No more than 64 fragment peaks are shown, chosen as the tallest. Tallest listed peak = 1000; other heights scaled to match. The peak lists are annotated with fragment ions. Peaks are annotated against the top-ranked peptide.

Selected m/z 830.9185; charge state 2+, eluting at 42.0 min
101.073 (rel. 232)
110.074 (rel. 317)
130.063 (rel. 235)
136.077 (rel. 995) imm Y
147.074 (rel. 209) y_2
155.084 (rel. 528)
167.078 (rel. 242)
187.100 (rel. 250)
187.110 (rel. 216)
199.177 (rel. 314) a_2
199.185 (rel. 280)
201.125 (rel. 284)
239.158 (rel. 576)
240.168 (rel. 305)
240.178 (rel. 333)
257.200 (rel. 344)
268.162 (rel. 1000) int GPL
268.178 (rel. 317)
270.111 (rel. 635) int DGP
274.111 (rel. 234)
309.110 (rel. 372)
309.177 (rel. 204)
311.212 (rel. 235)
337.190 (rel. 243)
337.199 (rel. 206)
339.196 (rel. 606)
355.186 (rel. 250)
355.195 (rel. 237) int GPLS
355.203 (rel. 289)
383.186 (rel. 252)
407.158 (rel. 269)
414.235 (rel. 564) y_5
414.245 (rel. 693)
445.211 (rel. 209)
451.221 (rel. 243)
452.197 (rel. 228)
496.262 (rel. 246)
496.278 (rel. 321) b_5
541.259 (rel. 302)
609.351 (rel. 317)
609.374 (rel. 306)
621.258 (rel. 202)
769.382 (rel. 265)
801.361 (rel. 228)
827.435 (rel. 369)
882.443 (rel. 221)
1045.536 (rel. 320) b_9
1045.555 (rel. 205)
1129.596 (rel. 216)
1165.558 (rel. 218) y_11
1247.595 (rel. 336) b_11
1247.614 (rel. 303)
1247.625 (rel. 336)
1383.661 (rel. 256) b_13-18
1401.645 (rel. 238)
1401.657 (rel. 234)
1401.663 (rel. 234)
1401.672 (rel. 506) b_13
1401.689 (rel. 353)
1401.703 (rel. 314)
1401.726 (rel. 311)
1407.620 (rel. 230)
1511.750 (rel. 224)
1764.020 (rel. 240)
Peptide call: LIDGPLSWYSDPGLAG
Confidence: 90%
Chemical formula: C77H113N17O24
Mass error: +4.8 ppm
Intensity explained: 28%
Cleavages seen: 5 of 15
Protein's organism: Homo sapiens
Precursor neutral mass: 1659.822 Da
Residues the ladder does not order: L1-P5, L6-Y9, S10-D11, P12-G13, A15-G16

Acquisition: The sample was taken from Homo sapiens. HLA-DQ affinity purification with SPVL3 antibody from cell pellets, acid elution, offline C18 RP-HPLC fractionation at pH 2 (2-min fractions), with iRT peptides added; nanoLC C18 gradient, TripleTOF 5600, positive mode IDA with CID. Sample conditions: run type: fraction series; strain: IHW09004; material: HLA-homozygous B lymphoblastoid cells; medium: RPMI with 15% fetal bovine serum and sodium pyruvate; extract: HLA-DQ-bound peptides (SPVL3 antibody affinity eluate); fraction: RP-HPLC fraction 26. Data were acquired on peptides that had not been treated with a protease. The peptides were measured on TripleTOF 5600.